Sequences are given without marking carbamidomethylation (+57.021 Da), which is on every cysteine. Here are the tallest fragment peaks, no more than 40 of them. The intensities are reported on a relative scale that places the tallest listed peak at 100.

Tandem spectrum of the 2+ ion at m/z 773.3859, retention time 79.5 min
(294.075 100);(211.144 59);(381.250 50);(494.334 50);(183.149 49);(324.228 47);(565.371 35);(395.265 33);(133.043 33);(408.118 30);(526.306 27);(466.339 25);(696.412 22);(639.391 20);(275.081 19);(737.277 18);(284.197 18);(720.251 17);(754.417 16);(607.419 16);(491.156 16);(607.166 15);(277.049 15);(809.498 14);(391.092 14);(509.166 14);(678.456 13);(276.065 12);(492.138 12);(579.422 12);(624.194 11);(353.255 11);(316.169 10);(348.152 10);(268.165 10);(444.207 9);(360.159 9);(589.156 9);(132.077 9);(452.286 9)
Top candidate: LGIPIIAMLDTNCD
Reliability: 99%
Lower-ranked matches: none
Modifications: only the fixed ones
Molecular formula: C66H112N16O22S2
Precursor error: -0.4 ppm
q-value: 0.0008
Protein: Small ribosomal subunit protein uS2 (rpsB, P74071)
Organism: Synechocystis sp.
Neutral mass: 1544.757 Da
Order not fixed by the main ion series: L1-I3, C13-D14
Identified fragments:
| m/z | ion |
|---|---|
| 133.043 | Imm-C(cam) |
| 183.149 | int IP-CO |
| 211.144 | int IP |
| 268.165 | int GIP |
| 275.081 | int NC |
| 276.065 | y2-H2O |
| 284.197 | b3 |
| 294.075 | y2 |
| 316.169 | int IAM |
| 324.228 | int IPI |
| 353.255 | a4 |
| 360.159 | int MLD |
| 381.250 | b4 |
| 391.092 | y3-NH3 |
| 395.265 | int PIIA |
| 408.118 | y3 |
| 444.207 | int LDTN |
| 466.339 | a5 |
| 491.156 | y4-H2O |
| 492.138 | y4-NH3 |
| 494.334 | b5 |
| 509.166 | y4 |
| 526.306 | int PIIAM |
| 579.422 | a6 |
| 607.166 | y5-NH3 |
| 607.419 | b6 |
| 624.194 | y5 |
| 639.391 | int PIIAML |
| 678.456 | b7 |
| 720.251 | y6-NH3 |
| 737.277 | y6 |
| 809.498 | b8 |

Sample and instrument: The sample analysed here came from Synechocystis sp. PCC 6803 substr. GT-I. The digestion used trypsin. Fragmentation was carried out by HCD, with Q Exactive HF as the instrument.